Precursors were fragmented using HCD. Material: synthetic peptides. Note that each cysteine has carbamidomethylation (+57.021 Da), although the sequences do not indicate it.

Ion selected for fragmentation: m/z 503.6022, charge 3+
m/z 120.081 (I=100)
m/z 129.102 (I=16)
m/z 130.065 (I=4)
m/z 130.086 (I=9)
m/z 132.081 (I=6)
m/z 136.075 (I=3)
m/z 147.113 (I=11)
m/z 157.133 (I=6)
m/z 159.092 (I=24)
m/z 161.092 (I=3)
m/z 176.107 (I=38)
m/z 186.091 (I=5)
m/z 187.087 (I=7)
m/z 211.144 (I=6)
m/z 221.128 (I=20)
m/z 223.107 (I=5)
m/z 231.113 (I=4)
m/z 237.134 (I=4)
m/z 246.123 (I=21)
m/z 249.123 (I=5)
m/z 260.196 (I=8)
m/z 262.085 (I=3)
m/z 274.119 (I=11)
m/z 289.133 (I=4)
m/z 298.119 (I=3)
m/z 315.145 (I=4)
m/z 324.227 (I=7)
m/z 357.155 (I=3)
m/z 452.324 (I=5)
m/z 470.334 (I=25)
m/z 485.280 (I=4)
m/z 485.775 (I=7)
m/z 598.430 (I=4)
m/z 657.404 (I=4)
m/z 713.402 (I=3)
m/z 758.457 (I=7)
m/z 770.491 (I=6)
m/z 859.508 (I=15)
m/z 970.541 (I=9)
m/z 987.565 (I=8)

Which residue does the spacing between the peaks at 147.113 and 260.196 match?
The spacing of 113.083 matches leucine or isoleucine (L/I), whose residue mass is 113.084.

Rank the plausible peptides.
FTSWQTCKPLLK
Estimated probability: 99%
Alternative assignments: none in contention

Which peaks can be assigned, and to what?
F immonium at 120.081 | y4 at 470.334 | W immonium at 159.092 | internal-SW-28 at 246.123 | a2 at 221.128 | y1-18 at 129.102 | y7 at 859.508 | y1 at 147.113 | internal-SW at 274.119 | y1-17 at 130.086 | y8-17 at 970.541 | y2 at 260.196 | y8 at 987.565 | y6 at 758.457 | internal-PLL at 324.227 | y8-17^2 at 485.775 | internal-PL at 211.144 | y4-18 at 452.324 | b2 at 249.123 | b2-18 at 231.113 | y5 at 598.430 | y8-18^2 at 485.280 | internal-WQ at 315.145 | internal-CK at 289.133 | internal-TC at 262.085